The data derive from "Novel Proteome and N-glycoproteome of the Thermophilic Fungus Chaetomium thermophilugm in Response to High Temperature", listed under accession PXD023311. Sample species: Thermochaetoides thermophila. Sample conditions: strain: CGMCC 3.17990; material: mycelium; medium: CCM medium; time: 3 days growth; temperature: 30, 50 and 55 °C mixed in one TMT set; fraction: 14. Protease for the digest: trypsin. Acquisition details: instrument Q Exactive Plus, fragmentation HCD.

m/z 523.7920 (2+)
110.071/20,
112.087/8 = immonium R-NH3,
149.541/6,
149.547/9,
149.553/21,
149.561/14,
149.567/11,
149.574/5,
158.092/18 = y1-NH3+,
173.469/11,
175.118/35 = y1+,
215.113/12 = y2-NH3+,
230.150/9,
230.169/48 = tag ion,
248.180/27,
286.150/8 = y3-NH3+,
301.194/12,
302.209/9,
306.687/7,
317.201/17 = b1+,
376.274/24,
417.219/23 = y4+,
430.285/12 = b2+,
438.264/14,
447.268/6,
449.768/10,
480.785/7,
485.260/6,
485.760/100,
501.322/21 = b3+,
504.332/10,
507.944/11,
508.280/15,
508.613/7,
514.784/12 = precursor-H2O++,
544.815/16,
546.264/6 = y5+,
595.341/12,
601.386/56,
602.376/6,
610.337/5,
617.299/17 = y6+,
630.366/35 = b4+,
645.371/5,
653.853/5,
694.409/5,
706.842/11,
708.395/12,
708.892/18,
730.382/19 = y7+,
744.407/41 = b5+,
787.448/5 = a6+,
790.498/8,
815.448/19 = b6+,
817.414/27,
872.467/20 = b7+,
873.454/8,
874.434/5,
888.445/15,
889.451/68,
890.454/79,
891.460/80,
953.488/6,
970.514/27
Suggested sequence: (+229.16)-SIAENAGR
Reliability: 99%
Competing matches: -
PTMs: a TMT 6/10/11-plex tag on the N-terminus
Formula: C40[13C]4H76N13[15N]O15
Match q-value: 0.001
Protein match: Amino-acid acetyltransferase, mitochondrial (CTHT_0032970, G0S5H4)
Protein positions: 45-52
Organism: Chaetomium thermophilum
Peptide ends: one end was not made by the enzyme
Stretches of unproven order: none